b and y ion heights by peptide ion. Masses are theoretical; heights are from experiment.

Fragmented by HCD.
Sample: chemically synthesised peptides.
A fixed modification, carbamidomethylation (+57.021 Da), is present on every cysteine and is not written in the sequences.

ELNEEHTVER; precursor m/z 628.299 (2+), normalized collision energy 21
pic 175.119 / 18 <y1>
pic 243.134 / 12 <b2>
pic 304.162 / 13 <y2>
pic 357.177 / 9 <b3>
pic 403.230 / 11 <y3>
pic 450.215 / 2 <y7(2+)>
pic 486.219 / 10 <b4>
pic 504.278 / 32 <y4>
pic 507.236 / 100 <y8(2+)>
pic 563.778 / 43 <y9(2+)>
pic 615.262 / 15 <b5>
pic 641.337 / 57 <y5>
pic 752.321 / 19 <b6>
pic 770.379 / 31 <y6>
pic 853.369 / 10 <b7>
pic 899.422 / 18 <y7>
pic 952.437 / 7 <b8>
pic 1013.465 / 45 <y8>
pic 1081.480 / 13 <b9>

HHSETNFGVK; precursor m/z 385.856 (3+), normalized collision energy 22
pic 138.066 / 7 <b2(2+)>
pic 147.113 / 59 <y1>
pic 181.582 / 11 <b3(2+)>
pic 225.639 / 11 <y4(2+)>
pic 246.104 / 61 <b4(2+)>
pic 246.181 / 14 <y2>
pic 275.125 / 66 <b2>
pic 282.661 / 7 <y5(2+)>
pic 296.627 / 43 <b5(2+)>
pic 303.203 / 73 <y3>
pic 333.184 / 18 <y6(2+)>
pic 353.649 / 27 <b6(2+)>
pic 362.157 / 16 <b3>
pic 427.183 / 14 <b7(2+)>
pic 450.271 / 100 <y4>
pic 455.694 / 14 <b8(2+)>
pic 491.200 / 43 <b4>
pic 564.314 / 57 <y5>
pic 592.247 / 20 <b5>
pic 665.362 / 55 <y6>
pic 706.290 / 41 <b6>
pic 794.404 / 5 <y7>
pic 910.380 / 11 <b8>

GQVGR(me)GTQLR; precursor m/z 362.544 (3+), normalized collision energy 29
pic 175.119 / 12 <y1>
pic 186.087 / 19 <b2>
pic 288.203 / 4 <y2>
pic 372.727 / 2 <y6(2+)>
pic 401.238 / 56 <y7(2+)>
pic 416.262 / 5 <y3>
pic 450.772 / 100 <y8(2+)>
pic 517.309 / 2 <y4>
pic 574.331 / 12 <y5>
pic 744.448 / 1 <y6>

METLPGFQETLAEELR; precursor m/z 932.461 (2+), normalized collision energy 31
pic 175.119 / 6 <y1>
pic 261.090 / 41 <b2>
pic 288.203 / 6 <y2>
pic 362.138 / 53 <b3>
pic 417.246 / 7 <y3>
pic 475.222 / 1 <b4>
pic 546.288 / 6 <y4>
pic 617.325 / 12 <y5>
pic 618.317 / 3 <y10(2+)>
pic 695.354 / 57 <y12(2+)>
pic 730.409 / 8 <y6>
pic 751.896 / 5 <y13(2+)>
pic 831.457 / 14 <y7>
pic 960.500 / 17 <y8>
pic 1088.558 / 17 <y9>
pic 1235.627 / 6 <y10>
pic 1292.648 / 15 <y11>
pic 1389.701 / 100 <y12>

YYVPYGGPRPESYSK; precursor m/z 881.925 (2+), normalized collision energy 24
pic 147.113 / 3 <y1>
pic 234.145 / 4 <y2>
pic 327.134 / 49 <b2>
pic 426.202 / 10 <b3>
pic 484.240 / 5 <y4>
pic 669.328 / 100 <y12(2+)>
pic 710.336 / 3 <y6>
pic 718.862 / 30 <y13(2+)>
pic 800.394 / 2 <y14(2+)>
pic 1020.511 / 2 <y9>
pic 1077.532 / 4 <y10>
pic 1279.611 / 3 <b11>
pic 1337.648 / 49 <y12>
pic 1436.717 / 3 <y13>
pic 1529.706 / 4 <b13>
pic 1616.738 / 2 <b14>

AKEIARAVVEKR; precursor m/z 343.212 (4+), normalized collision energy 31
pic 175.119 / 100 <y1>
pic 200.139 / 7 <b2>
pic 266.166 / 8 <y4(2+)>
pic 303.214 / 68 <y2>
pic 315.700 / 2 <y5(2+)>
pic 329.182 / 4 <b3>
pic 335.206 / 8 <b6(2+)>
pic 347.889 / 8 <y9(3+)>
pic 370.724 / 10 <b7(2+)>
pic 390.903 / 3 <y10(3+)>
pic 420.259 / 11 <b8(2+)>
pic 429.269 / 7 <y7(2+)>
pic 432.257 / 56 <y3>
pic 433.602 / 13 <y11(3+)>
pic 464.788 / 61 <y8(2+)>
pic 469.793 / 2 <b9(2+)>
pic 521.330 / 48 <y9(2+)>
pic 531.325 / 36 <y4>
pic 585.851 / 67 <y10(2+)>
pic 630.393 / 4 <y5>
pic 669.404 / 3 <b6>
pic 701.430 / 5 <y6>
pic 740.441 / 6 <b7>

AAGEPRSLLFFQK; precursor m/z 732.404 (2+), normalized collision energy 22
pic 143.081 / 7 <b2>
pic 147.113 / 34 <y1>
pic 275.171 / 36 <y2>
pic 329.146 / 9 <b4>
pic 422.240 / 35 <y3>
pic 521.788 / 12 <b10(2+)>
pic 568.335 / 100 <y9(2+)>
pic 569.308 / 20 <y4>
pic 595.322 / 12 <b11(2+)>
pic 659.351 / 40 <b12(2+)>
pic 661.367 / 15 <y11(2+)>
pic 782.416 / 11 <b8>
pic 895.500 / 34 <b9>
pic 1042.568 / 55 <b10>
pic 1135.662 / 12 <y9>
pic 1189.636 / 48 <b11>
pic 1317.695 / 45 <b12>

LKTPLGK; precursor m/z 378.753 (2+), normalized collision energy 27
pic 147.113 / 5 <y1>
pic 204.134 / 17 <y2>
pic 242.186 / 24 <b2>
pic 317.218 / 7 <y3>
pic 322.211 / 14 <y6(2+)>
pic 343.234 / 8 <b3>
pic 414.271 / 38 <y4>
pic 515.319 / 100 <y5>
pic 610.392 / 1 <b6>
pic 643.414 / 26 <y6>

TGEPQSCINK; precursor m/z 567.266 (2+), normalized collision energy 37
pic 147.113 / 14 <y1>
pic 159.076 / 96 <b2>
pic 261.156 / 36 <y2>
pic 288.119 / 21 <b3>
pic 374.240 / 12 <y3>
pic 423.711 / 64 <y7(2+)>
pic 534.270 / 17 <y4>
pic 621.302 / 70 <y5>
pic 749.361 / 27 <y6>
pic 846.414 / 100 <y7>
pic 975.456 / 2 <y8>
pic 1032.478 / 3 <y9>

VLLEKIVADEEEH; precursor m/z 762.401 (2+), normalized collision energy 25
pic 156.077 / 100 <y1>
pic 213.160 / 65 <b2>
pic 285.119 / 32 <y2>
pic 326.244 / 28 <b3>
pic 414.162 / 15 <y3>
pic 455.286 / 40 <b4>
pic 535.262 / 14 <y9(2+)>
pic 543.205 / 32 <y4>
pic 583.381 / 29 <b5>
pic 599.783 / 19 <y10(2+)>
pic 656.325 / 76 <y11(2+)>
pic 658.231 / 28 <y5>
pic 696.465 / 68 <b6>
pic 712.867 / 34 <y12(2+)>
pic 729.269 / 82 <y6>
pic 795.534 / 46 <b7>
pic 828.337 / 94 <y7>
pic 866.571 / 21 <b8>
pic 941.421 / 78 <y8>
pic 981.598 / 19 <b9>
pic 1069.516 / 34 <y9>
pic 1198.559 / 28 <y10>
pic 1239.683 / 13 <b11>
pic 1311.643 / 9 <y11>
pic 1368.726 / 22 <b12>

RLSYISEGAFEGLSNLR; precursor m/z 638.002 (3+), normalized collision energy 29
pic 175.119 / 7 <y1>
pic 270.192 / 1 <b2>
pic 288.203 / 6 <y2>
pic 357.224 / 1 <b3>
pic 360.706 / 1 <b6(2+)>
pic 402.246 / 11 <y3>
pic 425.227 / 3 <b7(2+)>
pic 453.738 / 17 <b8(2+)>
pic 468.251 / 6 <y8(2+)>
pic 489.278 / 44 <y4>
pic 520.288 / 9 <b4>
pic 562.790 / 3 <b10(2+)>
pic 602.362 / 16 <y5>
pic 627.312 / 3 <b11(2+)>
pic 633.372 / 26 <b5>
pic 655.822 / 2 <b12(2+)>
pic 659.383 / 100 <y6>
pic 720.404 / 10 <b6>
pic 788.426 / 52 <y7>
pic 849.446 / 16 <b7>
pic 906.468 / 33 <b8>
pic 935.495 / 30 <y8>
pic 977.505 / 66 <b9>
pic 1006.532 / 4 <y9>
pic 1063.553 / 8 <y10>
pic 1124.573 / 11 <b10>
pic 1253.616 / 1 <b11>
pic 1310.638 / 7 <b12>

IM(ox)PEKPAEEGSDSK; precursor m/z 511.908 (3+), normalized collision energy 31
pic 147.113 / 5 <y1>
pic 234.145 / 39 <y2>
pic 261.127 / 35 <b2>
pic 349.172 / 2 <y3>
pic 436.204 / 2 <y4>
pic 460.204 / 5 <y9(2+)>
pic 493.225 / 9 <y5>
pic 524.251 / 22 <y10(2+)>
pic 588.773 / 4 <y11(2+)>
pic 622.268 / 8 <y6>
pic 637.299 / 100 <y12(2+)>
pic 710.817 / 10 <y13(2+)>
pic 751.310 / 5 <y7>
pic 822.348 / 5 <y8>
pic 919.400 / 66 <y9>
pic 1047.495 / 8 <y10>
pic 1176.538 / 2 <y11>